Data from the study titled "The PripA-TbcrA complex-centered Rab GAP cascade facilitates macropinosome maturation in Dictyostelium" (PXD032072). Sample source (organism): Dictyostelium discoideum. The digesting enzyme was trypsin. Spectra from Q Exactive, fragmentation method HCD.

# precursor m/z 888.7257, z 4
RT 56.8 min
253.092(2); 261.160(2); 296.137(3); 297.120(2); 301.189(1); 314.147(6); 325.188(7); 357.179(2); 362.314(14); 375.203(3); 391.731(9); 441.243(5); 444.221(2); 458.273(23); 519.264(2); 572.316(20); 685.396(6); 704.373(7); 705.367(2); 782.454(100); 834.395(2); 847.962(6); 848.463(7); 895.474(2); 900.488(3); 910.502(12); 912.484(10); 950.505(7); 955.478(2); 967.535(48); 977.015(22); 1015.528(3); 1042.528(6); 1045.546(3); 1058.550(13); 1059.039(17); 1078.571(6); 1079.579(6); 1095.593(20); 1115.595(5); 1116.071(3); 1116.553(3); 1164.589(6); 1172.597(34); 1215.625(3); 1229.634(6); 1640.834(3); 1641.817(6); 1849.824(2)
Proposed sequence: IFNGSGKPVDKGPNVLAEEYLDIQGQPINPSVR
Reliability: firm
Modifications: none
Molecular formula: C158H251N43O50
Monoisotopic mass: 3550.8420 Da
Precursor mass error: +8.9 ppm
Intensity explained: 80%
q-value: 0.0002
Measured neutral mass: 3550.874 Da
Marked peaks:
458.273  y4+
572.316  y5+
685.396  y6+
782.454  y7+
391.731  y7++
910.502  y8+
967.535  y9+
1095.593  y10+
261.160  b2+
375.203  b3+
519.264  b5+
704.373  b7+
900.488  b9+
1015.528  b10+
847.962  b17++
912.484  b18++
977.015  b19++
1058.550  b20++
1172.597  b22++
441.243  y4-NH3+
950.505  y9-NH3+
1078.571  y10-NH3+
314.147  int. QGQ
325.188  int. PIN
357.179  int. DIQ
848.463  b17++ iso1
1079.579  y10-NH3+ iso1